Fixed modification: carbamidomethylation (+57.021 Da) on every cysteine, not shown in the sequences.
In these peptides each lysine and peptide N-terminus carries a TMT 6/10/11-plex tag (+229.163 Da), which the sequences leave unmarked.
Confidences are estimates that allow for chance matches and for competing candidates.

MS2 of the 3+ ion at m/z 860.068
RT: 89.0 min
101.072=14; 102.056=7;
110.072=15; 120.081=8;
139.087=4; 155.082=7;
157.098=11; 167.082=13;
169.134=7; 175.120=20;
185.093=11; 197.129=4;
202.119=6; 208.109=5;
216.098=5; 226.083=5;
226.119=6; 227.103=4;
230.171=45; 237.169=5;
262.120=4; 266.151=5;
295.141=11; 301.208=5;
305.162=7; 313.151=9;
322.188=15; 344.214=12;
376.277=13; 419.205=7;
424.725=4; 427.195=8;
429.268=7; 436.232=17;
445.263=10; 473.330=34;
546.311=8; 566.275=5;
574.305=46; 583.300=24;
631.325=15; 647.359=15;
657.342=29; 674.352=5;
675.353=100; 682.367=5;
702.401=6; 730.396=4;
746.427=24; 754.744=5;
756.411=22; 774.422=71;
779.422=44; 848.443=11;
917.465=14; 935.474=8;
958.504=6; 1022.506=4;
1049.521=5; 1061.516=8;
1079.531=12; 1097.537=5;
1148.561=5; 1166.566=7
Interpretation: NTETVPSQNNSGSSS[Phospho]PVFNFR, high
PTMs: phosphorylation on S15; Theoretical neutral mass: 2577.1700 Da; Explained intensity: 78%; From protein: Calmodulin-regulated spectrin-associated protein 3 (Camsap3, Q80VC9); Position in protein: 337-357; Species: Mus musculus
Fragment ions: 675.353 b4; 774.422 b5; 574.305 b3; 230.171 cleaved tag; 779.422 y6; 657.342 b4-H2O; 746.427 a5; 583.300 y4; 756.411 b5-H2O; 175.120 y1; 436.232 y3; 322.188 y2; 647.359 a4; 101.072 imm(Q); 167.082 int. PS-H2O; 1079.531 y10-H3PO4; 344.214 b1; 185.093 int. PS; 295.141 int. PSQ-H2O; 157.098 int. PS-CO; 848.443 y7-H3PO4; 445.263 b2; 313.151 int. PSQ; 546.311 a3; 935.474 y8-H3PO4; 427.195 int. PSQN; 120.081 imm(F); 419.205 y3-NH3; 169.134 int. VP-CO; 305.162 y2-NH3; 102.056 imm(E); 1166.566 y11-H3PO4; 958.504 b7; 216.098 int. SQ; 682.367 y5; 566.275 y4-NH3; 197.129 int. VP; 1022.506 y9-H3PO4; 424.725 y7-H3PO4²⁺; 262.120 int. FN

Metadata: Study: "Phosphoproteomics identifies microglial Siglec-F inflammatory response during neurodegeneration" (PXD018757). Species: Mus musculus. Conditions of this sample: method: TMT labelled, phosphopeptide enrichment, LC-MS/MS. Digestion was done with trypsin. Fragmentation was done with HCD.